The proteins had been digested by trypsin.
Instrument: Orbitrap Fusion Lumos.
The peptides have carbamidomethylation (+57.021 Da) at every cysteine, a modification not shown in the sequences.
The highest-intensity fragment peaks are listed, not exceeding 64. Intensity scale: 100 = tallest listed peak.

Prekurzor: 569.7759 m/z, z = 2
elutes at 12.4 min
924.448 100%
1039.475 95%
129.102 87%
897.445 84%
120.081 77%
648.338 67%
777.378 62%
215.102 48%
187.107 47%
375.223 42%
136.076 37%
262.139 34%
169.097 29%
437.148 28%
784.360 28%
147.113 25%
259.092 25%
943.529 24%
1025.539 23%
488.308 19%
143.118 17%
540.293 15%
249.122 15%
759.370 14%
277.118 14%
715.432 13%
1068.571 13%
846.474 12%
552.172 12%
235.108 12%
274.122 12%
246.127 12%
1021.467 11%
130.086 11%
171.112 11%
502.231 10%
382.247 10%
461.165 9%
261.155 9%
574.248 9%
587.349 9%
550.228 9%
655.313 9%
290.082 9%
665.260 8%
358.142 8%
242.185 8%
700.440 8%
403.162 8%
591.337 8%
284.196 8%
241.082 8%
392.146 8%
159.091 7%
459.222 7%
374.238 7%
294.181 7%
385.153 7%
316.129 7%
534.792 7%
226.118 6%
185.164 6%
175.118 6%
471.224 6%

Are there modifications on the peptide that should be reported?
No.

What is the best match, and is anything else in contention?
VDFECILDK
Confidence: 99%

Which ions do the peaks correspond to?
mz,ion
120.08,F immonium
129.10,y1-H2O
130.09,y1-NH3
147.11,y1
187.11,a2
215.10,b2
246.13,internal-CI-CO
249.12,internal-FE-CO
262.14,y2
274.12,internal-CI
277.12,internal-FE
290.08,internal-EC
375.22,y3
385.15,internal-ECI-H2O
392.15,internal-DFE
403.16,internal-ECI
437.15,internal-FEC
488.31,y4
502.23,internal-CILD
552.17,internal-DFEC
648.34,y5
759.37,y6-H2O
777.38,y6
924.45,y7
1021.47,y8-H2O
1039.48,y8